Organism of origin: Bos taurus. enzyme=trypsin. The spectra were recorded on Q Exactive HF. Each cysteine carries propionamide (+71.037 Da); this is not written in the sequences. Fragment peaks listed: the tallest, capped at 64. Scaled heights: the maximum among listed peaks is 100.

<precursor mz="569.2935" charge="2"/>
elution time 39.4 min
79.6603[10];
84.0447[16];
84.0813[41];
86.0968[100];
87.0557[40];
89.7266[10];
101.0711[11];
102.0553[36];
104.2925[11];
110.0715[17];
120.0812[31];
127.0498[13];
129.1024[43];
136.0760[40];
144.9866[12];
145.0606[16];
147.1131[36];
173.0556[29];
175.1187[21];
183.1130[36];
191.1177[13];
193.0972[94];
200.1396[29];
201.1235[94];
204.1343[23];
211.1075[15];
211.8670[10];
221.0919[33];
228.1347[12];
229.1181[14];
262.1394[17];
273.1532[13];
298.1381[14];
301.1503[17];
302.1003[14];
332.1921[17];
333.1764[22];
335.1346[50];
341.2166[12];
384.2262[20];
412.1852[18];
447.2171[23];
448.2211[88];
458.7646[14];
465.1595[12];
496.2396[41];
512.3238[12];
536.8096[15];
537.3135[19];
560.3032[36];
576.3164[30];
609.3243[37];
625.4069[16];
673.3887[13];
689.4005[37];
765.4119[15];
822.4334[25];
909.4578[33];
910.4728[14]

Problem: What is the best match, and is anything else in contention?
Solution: EVSGGVLYADK, probability 0.99

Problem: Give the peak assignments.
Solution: 84.0447 (immonium E-H2O), 84.0813 (immonium K-NH3), 86.0968 (immonium L/I), 102.0553 (a1), 129.1024 (y1-H2O), 136.0760 (immonium Y), 147.1131 (y1), 201.1235 (a2), 211.1075 (b2-H2O), 229.1181 (b2), 262.1394 (y2), 298.1381 (b3-H2O), 301.1503 (internal VSGG), 333.1764 (y3), 412.1852 (b5-H2O), 496.2396 (y4), 609.3243 (y5), 765.4119 (y7), 822.4334 (y8), 909.4578 (y9)